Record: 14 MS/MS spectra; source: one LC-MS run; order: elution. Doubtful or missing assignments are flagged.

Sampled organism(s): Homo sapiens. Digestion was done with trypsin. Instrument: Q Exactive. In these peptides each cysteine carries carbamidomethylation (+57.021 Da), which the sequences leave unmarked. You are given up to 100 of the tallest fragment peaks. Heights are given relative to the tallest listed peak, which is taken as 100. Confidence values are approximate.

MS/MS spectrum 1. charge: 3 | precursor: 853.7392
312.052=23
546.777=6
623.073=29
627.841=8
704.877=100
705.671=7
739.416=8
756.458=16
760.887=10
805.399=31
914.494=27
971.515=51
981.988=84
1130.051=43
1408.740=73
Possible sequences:
- ALSGTS[+79.9663]PDDVQPGPSVGPPSKDKDK | uncertain
- ALS[+79.9663]GTSPDDVQPGPSVGPPSKDKDK | outside chance
- ALSGT[+79.9663]SPDDVQPGPSVGPPSKDKDK | outside chance
Observed mass: 2558.196 Da
Peak assignments for the leading candidate: 627.841 is y12++, 704.877 is y14++, 914.494 is y8, 971.515 is y9, 981.988 is y19++, 1408.740 is y14

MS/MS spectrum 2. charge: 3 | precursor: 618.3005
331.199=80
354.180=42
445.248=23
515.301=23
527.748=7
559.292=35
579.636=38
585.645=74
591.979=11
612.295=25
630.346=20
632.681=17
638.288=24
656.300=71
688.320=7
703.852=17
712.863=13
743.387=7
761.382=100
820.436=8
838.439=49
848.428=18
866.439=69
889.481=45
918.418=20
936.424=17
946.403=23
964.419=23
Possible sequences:
- ETERAS[+79.9663]PIKMDLAPSK | probable
- ET[+79.9663]ERASPIKMDLAPSK | outside chance
Modified residues: phosphorylation on S6
Elemental formula: C75H130N21O29PS
Mass error: -0.3 ppm
Observed mass: 1851.880 Da
Order not fixed by the main ion series: E1-I8, D11-A13, P14-K16
Peak assignments for the leading candidate: 331.199 is y3, 445.248 is y8++, 585.645 is p-H3PO4+++, 612.295 is p-H2O+++, 630.346 is y6, 656.300 is b6-H3PO4, 712.863 is b13-H3PO4++, 743.387 is y7-H2O, 761.382 is y7, 866.439 is b8-H3PO4, 889.481 is y8, 936.424 is a8, 946.403 is b8-H2O, 964.419 is b8

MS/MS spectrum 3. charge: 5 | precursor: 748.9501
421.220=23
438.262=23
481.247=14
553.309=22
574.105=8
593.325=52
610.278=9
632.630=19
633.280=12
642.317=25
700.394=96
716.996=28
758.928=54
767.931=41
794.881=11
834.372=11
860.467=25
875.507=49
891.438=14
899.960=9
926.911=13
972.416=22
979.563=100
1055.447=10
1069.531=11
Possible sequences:
- ARPSS[+79.9663]PSTSWHRPASPCPS[+79.9663]PGPGHTLPPKPPSPR | outside chance
- ARPSS[+79.9663]PSTSWHRPAS[+79.9663]PCPSPGPGHTLPPKPPSPR | outside chance
- ARPSSPSTSWHRPAS[+79.9663]PCPS[+79.9663]PGPGHTLPPKPPSPR | outside chance
- ARPS[+79.9663]SPSTSWHRPASPCPS[+79.9663]PGPGHTLPPKPPSPR | outside chance
Observed mass: 3739.714 Da
Peak assignments for the leading candidate: 438.262 is y8++, 481.247 is b5-H3PO4, 553.309 is y5, 758.928 is y15-H2O++, 767.931 is y15++, 834.372 is b15-H2O++, 875.507 is y8, 891.438 is y17-NH3++, 899.960 is y17++

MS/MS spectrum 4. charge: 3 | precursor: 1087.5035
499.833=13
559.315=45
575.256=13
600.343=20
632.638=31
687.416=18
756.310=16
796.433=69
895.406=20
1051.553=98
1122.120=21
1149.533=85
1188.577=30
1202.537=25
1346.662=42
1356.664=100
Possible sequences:
- KASVVDPSTESSPAPQEGSEQPASPAS[+79.9663]PLSSR | uncertain
Observed mass: 3259.489 Da
Peak assignments: 559.315 is y5, 600.343 is b6, 796.433 is y8-H3PO4, 895.406 is y17-H2O++, 1051.553 is y11-H3PO4, 1149.533 is y11, 1188.577 is b12, 1356.664 is b14

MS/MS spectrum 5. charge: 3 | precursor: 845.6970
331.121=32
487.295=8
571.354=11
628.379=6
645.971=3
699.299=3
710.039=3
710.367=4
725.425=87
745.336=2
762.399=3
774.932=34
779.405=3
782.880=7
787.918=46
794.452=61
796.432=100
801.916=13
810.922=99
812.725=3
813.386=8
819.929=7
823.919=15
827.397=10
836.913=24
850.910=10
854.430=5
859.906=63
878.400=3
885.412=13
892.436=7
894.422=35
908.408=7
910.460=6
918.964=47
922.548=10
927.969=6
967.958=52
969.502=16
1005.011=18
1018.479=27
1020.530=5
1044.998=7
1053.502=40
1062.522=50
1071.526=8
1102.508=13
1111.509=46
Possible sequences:
- SQDATFS[+79.9663]PGSEQAEKS[+79.9663]PGPIVSR | probable
Modified residues: phosphorylation on S7 and phosphorylation on S16
Elemental formula: C100H161N29O44P2
Mass error: -1.4 ppm
Observed mass: 2534.069 Da
Order not fixed by the main ion series: S1-D3, A4-S7, P8-G9, S10-E14, P19-R23
Peak assignments: 331.121 is b3, 571.354 is y5, 628.379 is y6, 725.425 is y7, 762.399 is y15-H3PO4++, 782.880 is y14++, 794.452 is y8-H3PO4, 810.922 is y16-H3PO4++, 850.910 is y16-H2O++, 859.906 is y16++, 892.436 is y8, 894.422 is y17-H3PO4++, 922.548 is y9-H3PO4, 967.958 is y18-H3PO4++, 1018.479 is y19-H3PO4++, 1020.530 is y9, 1111.509 is y21-H3PO4++

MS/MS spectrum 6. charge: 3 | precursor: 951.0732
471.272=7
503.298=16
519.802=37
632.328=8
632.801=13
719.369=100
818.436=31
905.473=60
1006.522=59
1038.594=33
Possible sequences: not identified
Observed mass: 2850.198 Da

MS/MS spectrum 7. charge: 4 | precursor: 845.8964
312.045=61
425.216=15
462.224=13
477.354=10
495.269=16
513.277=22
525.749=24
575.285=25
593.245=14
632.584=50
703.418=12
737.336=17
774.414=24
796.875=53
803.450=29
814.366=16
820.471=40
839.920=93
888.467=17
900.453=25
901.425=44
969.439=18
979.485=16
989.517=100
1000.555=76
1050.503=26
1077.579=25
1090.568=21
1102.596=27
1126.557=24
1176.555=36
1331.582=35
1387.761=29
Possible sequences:
- GNHVIRDEEVSS[+79.9663]ADISSSSEVISQHLVSYR | outside chance
- GNHVIRDEEVS[+79.9663]SADISSSSEVISQHLVSYR | outside chance
Observed mass: 3379.556 Da
Peak assignments for the leading candidate: 425.216 is y3, 495.269 is y8++, 525.749 is b9++, 575.285 is b10++, 774.414 is y6, 839.920 is y15++, 989.517 is y8, 1050.503 is b9, 1102.596 is y9

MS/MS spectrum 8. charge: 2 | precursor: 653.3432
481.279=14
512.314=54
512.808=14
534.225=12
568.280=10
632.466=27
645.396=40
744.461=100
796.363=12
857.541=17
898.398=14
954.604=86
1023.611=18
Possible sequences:
- SPS[+79.9663]PLVSLQAVK | probable
Modified residues: phosphorylation on S3
Elemental formula: C55H97N14O20P
Mass error: -1.7 ppm
Observed mass: 1304.672 Da
Order not fixed by the main ion series: S1-S3, S7-K12
Peak assignments: 512.314 is y10-H3PO4++, 645.396 is y6, 744.461 is y7, 857.541 is y8, 954.604 is y9, 1023.611 is y10-H3PO4

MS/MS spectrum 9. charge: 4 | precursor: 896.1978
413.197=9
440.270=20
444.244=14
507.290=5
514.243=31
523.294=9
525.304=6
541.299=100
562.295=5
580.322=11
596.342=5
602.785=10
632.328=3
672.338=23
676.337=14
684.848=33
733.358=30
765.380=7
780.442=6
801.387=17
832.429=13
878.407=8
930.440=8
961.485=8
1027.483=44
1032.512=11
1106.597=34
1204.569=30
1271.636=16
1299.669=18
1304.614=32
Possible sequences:
- VSGEEELHTGPPAPQGPLSVPQGLPTQSLAS[+79.9663]PPAR | uncertain
Observed mass: 3580.762 Da
Peak assignments: 440.270 is y4, 580.322 is y6-H3PO4, 602.785 is y11++, 765.380 is b15++, 780.442 is y8-H3PO4, 878.407 is y8, 1106.597 is y11-H3PO4, 1204.569 is y11, 1299.669 is y12-H2O, 1304.614 is b13

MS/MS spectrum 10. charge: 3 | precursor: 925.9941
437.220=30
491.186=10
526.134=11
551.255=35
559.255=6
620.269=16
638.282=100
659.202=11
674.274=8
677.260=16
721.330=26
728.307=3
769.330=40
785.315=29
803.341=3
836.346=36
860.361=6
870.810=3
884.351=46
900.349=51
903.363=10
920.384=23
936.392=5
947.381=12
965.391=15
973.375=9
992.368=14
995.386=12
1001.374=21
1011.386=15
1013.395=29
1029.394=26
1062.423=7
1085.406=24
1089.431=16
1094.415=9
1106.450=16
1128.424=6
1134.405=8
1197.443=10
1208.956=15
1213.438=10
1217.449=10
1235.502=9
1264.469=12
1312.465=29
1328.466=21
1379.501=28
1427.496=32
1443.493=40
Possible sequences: no confident match
Observed mass: 2774.960 Da

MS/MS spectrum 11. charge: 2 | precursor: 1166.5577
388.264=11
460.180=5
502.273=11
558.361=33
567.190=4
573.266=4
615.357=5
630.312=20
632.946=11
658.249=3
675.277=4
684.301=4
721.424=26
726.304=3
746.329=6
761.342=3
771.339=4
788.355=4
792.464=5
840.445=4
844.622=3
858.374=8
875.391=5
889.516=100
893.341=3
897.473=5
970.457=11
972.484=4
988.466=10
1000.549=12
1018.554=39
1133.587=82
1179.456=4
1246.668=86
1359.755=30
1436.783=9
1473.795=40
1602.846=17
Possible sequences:
- SLS[+79.9663]QSFENLLDEPAYGLIQK | uncertain
- SLSQS[+79.9663]FENLLDEPAYGLIQK | outside chance
- S[+79.9663]LSQSFENLLDEPAYGLIQK | outside chance
Observed mass: 2331.101 Da
Peak assignments for the leading candidate: 558.361 is y5, 721.424 is y6, 761.342 is b7-H3PO4, 792.464 is y7, 875.391 is b8-H3PO4, 889.516 is y8, 988.466 is b9-H3PO4, 1000.549 is y9-H2O, 1018.554 is y9, 1133.587 is y10, 1246.668 is y11, 1359.755 is y12, 1473.795 is y13, 1602.846 is y14

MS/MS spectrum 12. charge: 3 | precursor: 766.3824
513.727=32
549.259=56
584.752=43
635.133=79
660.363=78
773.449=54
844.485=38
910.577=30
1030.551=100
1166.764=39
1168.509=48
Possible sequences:
- VLSTS[+79.9663]TDLEAAVADALLLGDSR | outside chance
- VLS[+79.9663]TSTDLEAAVADALLLGDSR | outside chance
- VLST[+79.9663]STDLEAAVADALLLGDSR | outside chance
- VLSTST[+79.9663]DLEAAVADALLLGDSR | outside chance
Observed mass: 2296.125 Da
Peak assignments for the leading candidate: 660.363 is y6, 773.449 is y7, 844.485 is y8, 1030.551 is y10, 1168.509 is b11

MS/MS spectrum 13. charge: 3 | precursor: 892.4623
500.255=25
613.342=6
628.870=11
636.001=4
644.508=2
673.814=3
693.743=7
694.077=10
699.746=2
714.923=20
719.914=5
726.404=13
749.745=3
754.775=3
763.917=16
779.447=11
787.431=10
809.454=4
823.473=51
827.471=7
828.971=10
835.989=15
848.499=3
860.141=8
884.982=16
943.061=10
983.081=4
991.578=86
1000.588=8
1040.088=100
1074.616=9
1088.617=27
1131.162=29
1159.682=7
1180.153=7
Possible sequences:
- AFLS[+79.9663]PPTLLEGPLRLS[+79.9663]PLLPGGGGR | probable
Modified residues: phosphorylation on S4 and phosphorylation on S16
Elemental formula: C116H193N31O37P2
Mass error: +0.1 ppm
Observed mass: 2674.365 Da
Order not fixed by the main ion series: A1-L8, L9-E10, G11-S16, P17-L18, P20-R25
Peak assignments: 500.255 is y6, 613.342 is y7, 714.923 is y15-H3PO4++, 726.404 is y14-H2O++, 763.917 is y15++, 779.447 is y16-H3PO4++, 809.454 is b8-H3PO4, 823.473 is y9, 835.989 is y17-H3PO4++, 884.982 is y17++, 943.061 is y19-H3PO4++, 991.578 is y20-H3PO4++, 1040.088 is y21-H3PO4++, 1180.153 is y23-H3PO4++

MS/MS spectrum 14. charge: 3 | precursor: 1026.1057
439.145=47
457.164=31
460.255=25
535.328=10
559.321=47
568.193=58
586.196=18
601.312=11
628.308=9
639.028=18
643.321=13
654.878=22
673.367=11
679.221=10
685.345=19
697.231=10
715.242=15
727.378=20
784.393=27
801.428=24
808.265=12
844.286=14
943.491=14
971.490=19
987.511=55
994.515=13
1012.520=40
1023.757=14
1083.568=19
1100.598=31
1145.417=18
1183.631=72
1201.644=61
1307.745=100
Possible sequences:
- ALFQVNQWLTWLETAEEEES[+79.9663]EEEAD | favoured
- ALFQVNQWLTWLET[+79.9663]AEEEESEEEAD | outside chance
Observed mass: 3075.295 Da
Peak assignments for the leading candidate: 460.255 is b4, 559.321 is b5, 673.367 is b6, 784.393 is b7-NH3, 801.428 is b7, 987.511 is b8, 1083.568 is b9-NH3, 1100.598 is b9, 1183.631 is b10-H2O, 1201.644 is b10